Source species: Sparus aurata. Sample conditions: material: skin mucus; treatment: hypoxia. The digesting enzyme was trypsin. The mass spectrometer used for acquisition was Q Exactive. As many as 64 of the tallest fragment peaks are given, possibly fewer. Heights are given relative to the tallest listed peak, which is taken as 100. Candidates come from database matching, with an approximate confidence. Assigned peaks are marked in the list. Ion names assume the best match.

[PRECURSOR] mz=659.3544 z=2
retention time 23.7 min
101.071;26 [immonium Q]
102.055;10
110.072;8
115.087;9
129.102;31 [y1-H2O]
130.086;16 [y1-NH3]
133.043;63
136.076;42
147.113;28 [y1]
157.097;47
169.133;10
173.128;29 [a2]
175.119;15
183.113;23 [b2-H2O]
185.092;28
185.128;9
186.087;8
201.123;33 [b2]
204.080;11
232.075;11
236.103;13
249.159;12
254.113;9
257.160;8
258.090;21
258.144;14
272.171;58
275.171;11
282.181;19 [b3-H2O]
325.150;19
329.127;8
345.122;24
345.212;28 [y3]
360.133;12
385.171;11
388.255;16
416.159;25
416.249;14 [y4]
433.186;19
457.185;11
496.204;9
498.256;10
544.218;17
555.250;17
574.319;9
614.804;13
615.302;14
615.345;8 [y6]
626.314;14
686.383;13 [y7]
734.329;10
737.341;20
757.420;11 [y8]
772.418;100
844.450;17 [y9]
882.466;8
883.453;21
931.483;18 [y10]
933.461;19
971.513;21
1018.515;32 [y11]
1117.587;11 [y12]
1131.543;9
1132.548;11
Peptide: VTVSSSAAAQAPTK
Confidence: 99%
Mods: none | Elemental formula: C55H96N16O21 | Theoretical neutral mass: 1316.6936 Da | Error: +0.5 ppm | Measured neutral mass: 1316.694 Da | Order not shown by the fragments: V1-T2, A9-Q10, P12-T13
Apparently also in the isolation window: SPC[Carbamidomethyl]AQPTGELQK (2+), giving 185.092 (b2); 275.171 (y2); 345.122 (b3); 388.255 (y3); 416.159 (b4); 544.218 (b5); 574.319 (y5); 772.418 (y7); 971.513 (y9); 1131.543 (y10)